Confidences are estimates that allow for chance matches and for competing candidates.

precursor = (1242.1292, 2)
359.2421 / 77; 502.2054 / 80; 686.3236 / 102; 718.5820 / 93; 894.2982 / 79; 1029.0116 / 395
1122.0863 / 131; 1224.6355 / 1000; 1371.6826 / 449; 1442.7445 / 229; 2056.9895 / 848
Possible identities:
1) LDVVPGAM(+15.99)ELAFPFYTLEDAIR (confidence 60%)
Precursor neutral mass: 2482.244 Da
Ions assigned: 359.2421 y3 | 1029.0116 y18^2+ | 1224.6355 y10 | 1371.6826 y11 | 1442.7445 y12 | 2056.9895 y18

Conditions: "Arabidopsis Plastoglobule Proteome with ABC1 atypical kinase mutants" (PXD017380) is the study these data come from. Taxon: Arabidopsis thaliana. Sample conditions: strain: Col-0; time: 2.5 weeks growth; medium: soil, 16 hour photoperiod. The enzyme used for digestion was trypsin. The instrument was Q Exactive.